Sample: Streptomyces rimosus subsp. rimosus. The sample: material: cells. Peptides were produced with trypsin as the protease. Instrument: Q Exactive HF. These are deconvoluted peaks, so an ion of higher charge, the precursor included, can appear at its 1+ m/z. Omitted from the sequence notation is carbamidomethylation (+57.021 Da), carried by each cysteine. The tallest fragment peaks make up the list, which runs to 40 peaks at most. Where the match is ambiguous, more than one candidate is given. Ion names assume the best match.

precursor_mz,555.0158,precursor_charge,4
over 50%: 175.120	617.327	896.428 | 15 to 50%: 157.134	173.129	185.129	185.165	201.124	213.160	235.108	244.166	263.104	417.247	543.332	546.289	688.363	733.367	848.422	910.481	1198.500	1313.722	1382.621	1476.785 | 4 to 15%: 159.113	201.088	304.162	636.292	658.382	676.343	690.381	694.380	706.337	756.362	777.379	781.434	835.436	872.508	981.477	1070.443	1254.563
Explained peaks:
175.120  y1
304.162  y2
417.247  y3
546.289  y4
617.327  y5
688.363  y6
835.436  y7
185.129  b2
1254.563  b12
1382.621  b13
157.134  a2
244.166  a3
Ranking:
- ALSEGTDKHDAEQFAAELER | very likely, 90%
Calculated mass: 2216.0346 Da
Precursor mass error: -0.2 ppm
Intensity explained: 39%
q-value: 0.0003
Taxon: Streptomyces rimosus